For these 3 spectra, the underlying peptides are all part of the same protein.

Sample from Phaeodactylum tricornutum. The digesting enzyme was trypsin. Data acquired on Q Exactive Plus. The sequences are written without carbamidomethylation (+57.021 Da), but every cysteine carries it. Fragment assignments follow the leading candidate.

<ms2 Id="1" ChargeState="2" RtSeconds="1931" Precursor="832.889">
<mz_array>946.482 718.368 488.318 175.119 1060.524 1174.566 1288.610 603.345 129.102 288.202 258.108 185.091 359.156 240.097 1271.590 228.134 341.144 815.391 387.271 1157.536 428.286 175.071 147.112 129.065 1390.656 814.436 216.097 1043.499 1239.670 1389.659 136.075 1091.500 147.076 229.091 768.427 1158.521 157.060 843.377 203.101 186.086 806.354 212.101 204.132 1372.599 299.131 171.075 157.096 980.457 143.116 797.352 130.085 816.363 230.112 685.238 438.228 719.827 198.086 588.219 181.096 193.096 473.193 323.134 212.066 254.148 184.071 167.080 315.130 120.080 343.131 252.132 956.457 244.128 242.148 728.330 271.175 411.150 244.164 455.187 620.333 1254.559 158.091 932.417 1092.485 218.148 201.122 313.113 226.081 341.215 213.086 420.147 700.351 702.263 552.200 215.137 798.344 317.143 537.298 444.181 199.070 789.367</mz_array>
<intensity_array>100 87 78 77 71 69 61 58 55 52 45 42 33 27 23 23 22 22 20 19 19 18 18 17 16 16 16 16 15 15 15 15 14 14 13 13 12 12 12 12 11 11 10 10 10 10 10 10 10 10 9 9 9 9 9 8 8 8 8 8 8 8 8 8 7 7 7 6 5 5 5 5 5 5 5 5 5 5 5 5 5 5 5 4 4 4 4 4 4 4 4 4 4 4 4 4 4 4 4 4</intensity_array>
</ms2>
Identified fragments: y(1) +R (175.119); y(2) +L (288.202); y(3) +V (387.271); y(4) +T (488.318); y(5) +D (603.345); y(6) +D (718.368); y(8) +LD (946.482); y(9) +N (1060.524); y(10) +N (1174.566); y(11) +N (1288.610); y(12) +T (1389.659); y(14)++ +ST (789.367); b(2) +SS (175.071); y(1)-NH3 (158.091); y(2)-NH3 (271.175); y(7)-H2O (815.391); y(9)-NH3 (1043.499); y(10)-NH3 (1157.536); y(11)-NH3 (1271.590); b(2)-H2O (157.060); b(3)-H2O (258.108); b(4)-H2O (359.156); b(5)-H2O (473.193); b(6)-NH3 (588.219); b(7)-NH3 (702.263); a(2) (147.076); int. TT-H2O (185.091); int. TN-H2O (198.086); int. TV (201.122); int. TT (203.101); int. TN (216.097); int. NL (228.134); int. NN (229.091); int. TTN (317.143); int. TNNN (444.181); y(12) isotope (1390.656)
Peptide: SSTTNNNLDDDTVLR (99%)

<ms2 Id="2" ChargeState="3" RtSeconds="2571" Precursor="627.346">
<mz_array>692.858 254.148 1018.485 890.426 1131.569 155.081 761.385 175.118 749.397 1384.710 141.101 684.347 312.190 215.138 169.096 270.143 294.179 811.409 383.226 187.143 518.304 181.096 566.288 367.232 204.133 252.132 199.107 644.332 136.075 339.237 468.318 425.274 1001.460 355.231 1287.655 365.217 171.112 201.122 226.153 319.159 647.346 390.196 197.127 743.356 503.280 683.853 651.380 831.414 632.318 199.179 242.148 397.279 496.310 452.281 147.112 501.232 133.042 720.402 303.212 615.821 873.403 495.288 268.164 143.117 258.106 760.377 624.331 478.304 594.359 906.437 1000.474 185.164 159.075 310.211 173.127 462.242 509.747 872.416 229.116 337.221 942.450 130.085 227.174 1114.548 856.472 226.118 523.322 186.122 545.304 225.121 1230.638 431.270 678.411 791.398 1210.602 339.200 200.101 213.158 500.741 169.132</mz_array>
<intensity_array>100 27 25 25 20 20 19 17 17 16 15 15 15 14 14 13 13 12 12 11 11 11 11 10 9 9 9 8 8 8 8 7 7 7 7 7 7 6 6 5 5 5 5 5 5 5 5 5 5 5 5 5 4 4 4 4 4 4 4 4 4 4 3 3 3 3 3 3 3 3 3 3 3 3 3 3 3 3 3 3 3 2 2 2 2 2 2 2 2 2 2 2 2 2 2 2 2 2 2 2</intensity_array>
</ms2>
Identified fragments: y(1) +R (175.118); y(2) +K (303.212); y(3) +Q (431.270); y(4) +S (518.304); y(5) +E (647.346); y(6) +N (761.385); y(7) +E (890.426); y(8) +Q (1018.485); y(8)++ (509.747); y(9) +L (1131.569); y(9)++ (566.288); y(10) +V (1230.638); y(10)++ (615.821); y(11) +G (1287.655); y(11)++ (644.332); y(12) +P (1384.710); y(12)++ (692.858); y(13)++ +L (749.397); y(15)++ +TL (856.472); b(2) +AP (169.096); b(3) +T (270.143); b(4) +L (383.226); b(5) +L (496.310); y(7)-H2O (872.416); y(7)-NH3 (873.403); y(8)-H2O (1000.474); y(8)-NH3 (1001.460); y(8)-H2O++ (500.741); y(8)-NH3++ (501.232); y(9)-NH3 (1114.548); y(12)-H2O++ (683.853); y(12)-NH3++ (684.347); b(3)-H2O (252.132); b(4)-H2O (365.217); b(5)-H2O (478.304); a(2) (141.101); a(3) (242.148); a(4) (355.231); a(5) (468.318); int. PG (155.081); int. PT-CO (171.112); int. PT-H2O (181.096); int. VL-CO (185.164); int. TL-CO (187.143); int. TL-H2O (197.127); int. PT (199.107); int. LL-CO (199.179); int. VL (213.158); int. TL (215.138); int. LL (227.174); int. PGV (254.148); int. QE (258.106); int. LPG (268.164); int. PTL-H2O (294.179); int. PTL (312.190); int. LPGV (367.232); int. PTLL (425.274); int. PGVLQ (495.288); int. PGVLQE (624.331)
Peptide: APTLLPGVLQENESQKR (99%)

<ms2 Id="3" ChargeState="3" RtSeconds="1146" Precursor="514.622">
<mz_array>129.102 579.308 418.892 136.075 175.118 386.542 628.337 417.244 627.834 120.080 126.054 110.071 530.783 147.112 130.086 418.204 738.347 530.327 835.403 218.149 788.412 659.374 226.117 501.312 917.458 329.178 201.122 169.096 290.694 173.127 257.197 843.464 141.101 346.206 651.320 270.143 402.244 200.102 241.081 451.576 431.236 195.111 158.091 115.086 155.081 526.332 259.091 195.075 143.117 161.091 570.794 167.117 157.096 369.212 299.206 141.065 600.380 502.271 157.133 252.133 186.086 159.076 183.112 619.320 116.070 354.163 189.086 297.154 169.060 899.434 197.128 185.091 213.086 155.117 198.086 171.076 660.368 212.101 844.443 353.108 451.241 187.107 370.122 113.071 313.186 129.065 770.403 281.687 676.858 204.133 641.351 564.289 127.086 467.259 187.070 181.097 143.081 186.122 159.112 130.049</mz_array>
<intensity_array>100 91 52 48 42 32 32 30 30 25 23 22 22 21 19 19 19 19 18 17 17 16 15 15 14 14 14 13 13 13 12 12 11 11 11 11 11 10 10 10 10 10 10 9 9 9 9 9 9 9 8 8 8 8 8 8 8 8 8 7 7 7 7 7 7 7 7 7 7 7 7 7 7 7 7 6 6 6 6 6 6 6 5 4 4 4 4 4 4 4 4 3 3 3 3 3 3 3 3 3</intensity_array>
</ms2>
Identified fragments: y(1) +K (147.112); y(2) +A (218.149); y(3) +Q (346.206); y(4) +A (417.244); y(5) +L (530.327); y(6) +E (659.374); y(7) +E (788.412); y(8) +E (917.458); b(2) +KK (257.197); b(2)++ (129.102); b(5) +PAT (526.332); y(1)-NH3 (130.086); y(2)-NH3 (201.122); y(3)-NH3 (329.178); y(7)-H2O (770.403); y(8)-H2O (899.434); b(7)-NH3++ (369.212); int. PAT-H2O (252.133); int. PAT (270.143); int. LAQ (313.186)
Peptide: KKPATVEEELAQAK (99%)

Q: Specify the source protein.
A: Transmembrane protein (PTTT1_LOCUS18944, A0A8J9SUI1).

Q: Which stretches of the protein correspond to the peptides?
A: SSTTNNNLDDDTVLR (37-51), KKPATVEEELAQAK (65-78), APTLLPGVLQENESQKR (131-147).

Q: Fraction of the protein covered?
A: 14% (46 of 333 residues).